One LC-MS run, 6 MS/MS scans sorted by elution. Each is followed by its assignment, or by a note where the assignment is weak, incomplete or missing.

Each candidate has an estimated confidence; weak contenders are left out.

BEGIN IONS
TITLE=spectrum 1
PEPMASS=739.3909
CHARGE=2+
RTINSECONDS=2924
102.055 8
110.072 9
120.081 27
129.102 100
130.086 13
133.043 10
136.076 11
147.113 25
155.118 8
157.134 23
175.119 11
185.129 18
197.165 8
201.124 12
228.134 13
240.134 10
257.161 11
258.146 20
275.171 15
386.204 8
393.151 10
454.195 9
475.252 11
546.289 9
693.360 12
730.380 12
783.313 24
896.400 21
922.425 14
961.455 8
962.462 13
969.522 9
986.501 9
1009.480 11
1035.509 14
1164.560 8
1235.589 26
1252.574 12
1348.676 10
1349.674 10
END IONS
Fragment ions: {"y1+ +K": 147.113, "y2+ +Q": 275.171, "y4+ +AE": 475.252, "y5+ +A": 546.289, "y6+ +F": 693.360, "y8+ +ND": 922.425, "y9+ +L": 1035.509, "y10+ +E": 1164.560, "y11+ +A": 1235.589, "y12+ +L": 1348.676, "y1-H2O+": 129.102, "y1-NH3+": 130.086, "y2-H2O+": 257.161, "y2-NH3+": 258.146, "y3-H2O+": 386.204, "parent-NH3++": 730.380, "E immonium": 102.055, "F immonium": 120.081, "y12+ isotope": 1349.674}
Suggested sequence: KLAELNDFAAEQK selected as M+1 99%
Mods: none | Bond coverage: 10 of 12 | Observed mass: 1476.767 Da (M+1 peak)

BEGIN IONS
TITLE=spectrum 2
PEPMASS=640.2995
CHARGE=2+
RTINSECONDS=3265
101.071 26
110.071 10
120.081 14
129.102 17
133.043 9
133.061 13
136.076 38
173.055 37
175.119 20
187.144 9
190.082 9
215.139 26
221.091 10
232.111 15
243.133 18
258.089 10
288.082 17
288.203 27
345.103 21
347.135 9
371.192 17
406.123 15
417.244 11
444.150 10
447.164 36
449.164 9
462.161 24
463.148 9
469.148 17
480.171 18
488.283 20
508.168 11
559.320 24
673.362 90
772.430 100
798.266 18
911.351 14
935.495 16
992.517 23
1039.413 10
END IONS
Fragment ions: {"y1+ +R": 175.119, "y2+ +L": 288.203, "y3+ +E": 417.244, "y4+ +A": 488.283, "y5+ +A": 559.320, "y6+ +N": 673.362, "y7+ +V": 772.430, "y8+ +Y": 935.495, "y9+ +G": 992.517, "b2+ +N(deam)G": 173.055, "b3+ +D": 288.082, "b4+ +G": 345.103, "b5+ +Y": 508.168, "a5+": 480.171, "internal EL-CO": 215.139, "internal GY": 221.091, "internal EL": 243.133, "Y immonium": 136.076}
Suggested sequence: N(deam)GDGYVNAAELR 98%
Mods: deamidation on N1 | Precursor error: +0.3 ppm | Bond coverage: 10 of 11 | Observed mass: 1278.584 Da

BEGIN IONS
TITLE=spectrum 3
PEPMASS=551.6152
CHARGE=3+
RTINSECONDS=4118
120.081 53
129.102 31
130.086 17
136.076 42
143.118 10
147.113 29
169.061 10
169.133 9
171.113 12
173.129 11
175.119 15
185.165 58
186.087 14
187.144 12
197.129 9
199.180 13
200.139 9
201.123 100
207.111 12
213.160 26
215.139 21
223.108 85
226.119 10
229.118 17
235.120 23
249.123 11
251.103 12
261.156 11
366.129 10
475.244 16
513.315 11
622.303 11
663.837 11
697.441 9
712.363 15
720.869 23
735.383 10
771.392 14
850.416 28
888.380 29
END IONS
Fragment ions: {"y1+ +K": 147.113, "y11++": 663.837, "y12++ +P": 712.363, "y12+++": 475.244, "b2+ +DI": 229.118, "y1-H2O+": 129.102, "y1-NH3+": 130.086, "a2+": 201.123, "F immonium": 120.081}
Suggested sequence: DIPHLGHQLFTMDK selected as M+1 60%; alternatively anything else 40%
Observed mass: 1651.824 Da (M+1 peak)

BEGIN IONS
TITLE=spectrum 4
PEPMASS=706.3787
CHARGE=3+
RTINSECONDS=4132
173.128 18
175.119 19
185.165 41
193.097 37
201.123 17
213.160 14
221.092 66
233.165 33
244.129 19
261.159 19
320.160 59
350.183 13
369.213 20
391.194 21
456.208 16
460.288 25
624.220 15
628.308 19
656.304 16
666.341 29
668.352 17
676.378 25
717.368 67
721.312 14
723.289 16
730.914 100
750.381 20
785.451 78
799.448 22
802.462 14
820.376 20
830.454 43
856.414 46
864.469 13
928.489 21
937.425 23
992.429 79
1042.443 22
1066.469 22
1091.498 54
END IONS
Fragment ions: {"y1+ +R": 175.119, "y4+ +TAI": 460.288, "y7+ +PLD": 785.451, "y13++": 730.914, "y14++ +H": 799.448, "y16++ +EE": 928.489, "y17+++ +F": 668.352, "b2+ +IF": 261.159, "b5+ +EEH": 656.304, "b11++": 666.341, "a2+": 233.165, "a5+": 628.308, "internal PIRPPD": 676.378}
Suggested sequence: IFEEHPIRPPDPLDTAIR selected as M+1 90%
Mods: none | Bond coverage: 7 of 17 | Observed mass: 2116.114 Da (M+1 peak)

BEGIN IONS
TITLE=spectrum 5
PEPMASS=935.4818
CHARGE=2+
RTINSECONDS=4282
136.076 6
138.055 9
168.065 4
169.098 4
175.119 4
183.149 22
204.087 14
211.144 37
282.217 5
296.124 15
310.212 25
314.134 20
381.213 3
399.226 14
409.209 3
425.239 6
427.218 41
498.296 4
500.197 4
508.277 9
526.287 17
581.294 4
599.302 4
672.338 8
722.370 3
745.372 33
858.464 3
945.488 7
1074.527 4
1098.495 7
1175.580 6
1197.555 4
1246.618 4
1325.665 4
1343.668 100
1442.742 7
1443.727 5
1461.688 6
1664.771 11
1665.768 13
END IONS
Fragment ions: {"y7+": 745.372, "y8+ +L": 858.464, "y9+ +S": 945.488, "y10+ +E": 1074.527, "y11+ +T": 1175.580, "y12+ +A": 1246.618, "y13+ +P": 1343.668, "y13++": 672.338, "y14+ +V": 1442.742, "b3+ +DTP": 314.134, "b4+ +I": 427.218, "b5+ +V": 526.287, "y13-H2O+": 1325.665, "b3-H2O+": 296.124, "b4-H2O+": 409.209, "b5-H2O+": 508.277, "a4+": 399.226, "a5+": 498.296, "internal PA": 169.098, "internal PI-CO": 183.149, "internal PI": 211.144, "internal PIV": 310.212, "internal PSAED": 500.197, "internal PATESL": 599.302}
Suggested sequence: DTPIVPATESLPSAEDVK selected as M+1 99%
Mods: none | Bond coverage: 9 of 17 | Observed mass: 1868.949 Da (M+1 peak)

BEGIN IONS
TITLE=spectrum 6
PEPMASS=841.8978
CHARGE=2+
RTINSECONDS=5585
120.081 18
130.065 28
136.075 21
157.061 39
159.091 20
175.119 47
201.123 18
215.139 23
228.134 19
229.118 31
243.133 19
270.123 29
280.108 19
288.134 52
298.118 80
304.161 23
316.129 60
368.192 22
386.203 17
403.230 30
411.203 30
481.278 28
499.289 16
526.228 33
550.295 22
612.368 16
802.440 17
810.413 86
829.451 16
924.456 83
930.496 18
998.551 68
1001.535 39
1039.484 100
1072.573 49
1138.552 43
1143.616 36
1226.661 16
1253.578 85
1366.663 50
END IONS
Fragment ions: {"y1+ +R": 175.119, "y2+ +E": 304.161, "y3+ +V": 403.230, "y4+ +F": 550.295, "y6+ +PY": 810.413, "y7+ +N": 924.456, "y8+ +D": 1039.484, "y9+ +V": 1138.552, "y10+ +D": 1253.578, "y11+ +L": 1366.663, "b2+ +EW": 316.129, "y3-NH3+": 386.203, "b2-H2O+": 298.118, "b3-H2O+": 411.203, "b4-H2O+": 526.228, "a2+": 288.134, "internal LD-CO": 201.123, "internal LD": 229.118, "F immonium": 120.081, "Y immonium": 136.075, "W immonium": 159.091}
Suggested sequence: EWLDVDNPYFVER selected as M+1 99%
Mods: none | Bond coverage: 10 of 12 | Observed mass: 1681.781 Da (M+1 peak)

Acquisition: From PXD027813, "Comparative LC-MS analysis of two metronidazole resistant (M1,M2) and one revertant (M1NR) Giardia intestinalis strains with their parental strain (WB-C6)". Sample organism: Giardia lamblia ATCC 50803. Recorded for this sample: material: trophozoite cells; medium: TYI-S-33; strain: WB-C6; genotype: parental, metronidazole sensitive. The proteins had been digested by trypsin. Fragmentation was carried out by HCD, with Q Exactive Plus as the instrument.